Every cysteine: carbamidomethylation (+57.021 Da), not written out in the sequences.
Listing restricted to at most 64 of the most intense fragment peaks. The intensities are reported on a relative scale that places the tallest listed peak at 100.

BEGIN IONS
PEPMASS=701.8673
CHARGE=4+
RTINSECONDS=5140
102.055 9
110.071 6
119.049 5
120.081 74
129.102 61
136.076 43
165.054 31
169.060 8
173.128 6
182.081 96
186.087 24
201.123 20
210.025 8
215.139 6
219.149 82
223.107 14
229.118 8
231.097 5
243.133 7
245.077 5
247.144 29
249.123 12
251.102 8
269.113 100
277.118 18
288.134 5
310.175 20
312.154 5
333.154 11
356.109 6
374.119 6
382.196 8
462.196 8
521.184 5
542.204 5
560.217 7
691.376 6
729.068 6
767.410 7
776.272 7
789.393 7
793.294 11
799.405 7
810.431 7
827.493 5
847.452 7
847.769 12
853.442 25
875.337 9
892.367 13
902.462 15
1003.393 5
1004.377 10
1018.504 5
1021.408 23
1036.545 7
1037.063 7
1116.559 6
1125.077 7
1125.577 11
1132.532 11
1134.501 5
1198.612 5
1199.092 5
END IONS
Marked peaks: 182.081 [y1]; 310.175 [y2]; 789.393 [y6]; 1018.504 [y8]; 1132.532 [y9]; 1036.545 [y18^2]; 691.376 [y18^3]; 729.068 [y19^3]; 767.410 [y20^3]; 810.431 [y21^3]; 853.442 [y22^3]; 902.462 [y23^3]; 247.144 [b2]; 1198.612 [b21^2]; 799.405 [b21^3]; 219.149 [a2]; 201.123 [internal-DI-CO]; 215.139 [internal-LT]; 229.118 [internal-DI]; 231.097 [internal-TE]; 243.133 [internal-EI]; 245.077 [internal-ED]; 249.123 [internal-FE-CO]; 277.118 [internal-FE]; 356.109 [internal-EED-H2O]; 374.119 [internal-EED]; 521.184 [internal-FEED]; 102.055 [imm E]; 110.071 [imm H]; 120.081 [imm F]; 136.076 [imm Y]
Likeliest peptide: VFEEDIGGKKLTEIINTQHENVKY
How sure: 0.99
PTMs: none
Elemental formula: C125H198N32O41
Monoisotopic mass: 2803.4392 Da
Error: +0.3 ppm
Intensity explained: 55%
Protein match: Glycerol-3-phosphate dehydrogenase [NAD(+)], cytoplasmic (GPD1, P21695)
Likely interfering peptide: ANFESDEVELSY (2+, m/z 701.80): 186.087 [b2]; 269.113 [y2]; 333.154 [b3]; 382.196 [y3]; 462.196 [b4]; 793.294 [b7]; 892.367 [b8]; 1021.408 [b9]; 1134.501 [b10]

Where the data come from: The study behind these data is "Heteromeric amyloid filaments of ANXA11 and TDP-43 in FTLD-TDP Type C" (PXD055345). The specimen is from Homo sapiens. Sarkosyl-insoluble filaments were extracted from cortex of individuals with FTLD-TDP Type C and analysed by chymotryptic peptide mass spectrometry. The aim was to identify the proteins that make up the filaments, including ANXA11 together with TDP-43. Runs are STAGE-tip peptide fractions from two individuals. Sample conditions: material: prefrontal cortex, sarkosyl-insoluble filament extract; clinical group: FTLD-TDP type C; extract: sarkosyl-insoluble, chymotrypsin digest; fraction: 1. Proteins were proteolysed with chymotrypsin. The measurements used Q Exactive Plus as the mass spectrometer and HCD for fragmentation.